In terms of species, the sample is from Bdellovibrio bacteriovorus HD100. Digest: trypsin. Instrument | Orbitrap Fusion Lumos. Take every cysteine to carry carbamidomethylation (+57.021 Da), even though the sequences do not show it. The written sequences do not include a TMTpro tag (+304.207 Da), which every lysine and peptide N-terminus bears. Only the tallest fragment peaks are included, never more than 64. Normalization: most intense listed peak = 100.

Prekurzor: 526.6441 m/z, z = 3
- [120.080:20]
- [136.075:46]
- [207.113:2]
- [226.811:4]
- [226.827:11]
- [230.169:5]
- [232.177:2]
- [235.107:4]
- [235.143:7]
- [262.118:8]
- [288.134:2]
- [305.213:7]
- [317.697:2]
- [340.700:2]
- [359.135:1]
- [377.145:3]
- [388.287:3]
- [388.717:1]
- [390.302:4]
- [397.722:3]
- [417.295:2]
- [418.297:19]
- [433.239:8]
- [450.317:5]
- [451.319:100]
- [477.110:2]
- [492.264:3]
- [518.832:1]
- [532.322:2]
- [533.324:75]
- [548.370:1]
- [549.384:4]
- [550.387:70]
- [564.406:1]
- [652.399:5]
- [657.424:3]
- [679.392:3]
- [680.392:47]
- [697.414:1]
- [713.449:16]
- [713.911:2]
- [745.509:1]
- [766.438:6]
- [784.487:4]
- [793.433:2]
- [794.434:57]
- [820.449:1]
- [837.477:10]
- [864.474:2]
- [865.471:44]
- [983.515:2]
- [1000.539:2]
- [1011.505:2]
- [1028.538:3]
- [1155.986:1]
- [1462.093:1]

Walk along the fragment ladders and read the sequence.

Given a precursor m/z of 526.6441 and a charge of 3+, the neutral mass equals 1576.910 Da.

y ions, from the C-terminus, starting at water plus a proton (19.018):
y1 451.319: +432.301 = K(+304.21)
y2 550.387: +99.068 = V
y3 713.449: +163.062 = Y
y4 784.487: +71.038 = A
From the last y ion to the intact peptide (MH+): 793.43 = a gap (residues unknown)

b fragments, read from the N-terminus, starting with one proton (1.007):
b1 418.297: +417.290 = L/I with the terminal +304.21
b2 533.324: +115.027 = D
b3 680.392: +147.068 = F
b4 794.434: +114.042 = N
b5 865.471: +71.037 = A
b6 1028.538: +163.067 = Y
Whole peptide (MH+, less water) minus the last b ion: 531.37 = perhaps K(+304.21) + V (order unknown)

The matching sequence is IDFNAYVK, which has a calculated mass of 1576.911 Da. Telling L from I takes more than these masses.

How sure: 0.99
What each peak is:
  451.319 y1
  550.387 y2
  713.449 y3
  784.487 y4
  418.297 b1
  533.324 b2
  680.392 b3
  794.434 b4
  865.471 b5
  1028.538 b6
  1011.505 b6-NH3
  390.302 a1
  652.399 a3
  766.438 a4
  837.477 a5
  1000.539 a6
  207.113 int(AY-CO)
  235.107 int(AY)
  262.118 int(FN)
  377.145 int(DFN)
  120.080 immonium F
  136.075 immonium Y
  305.213 cleaved tag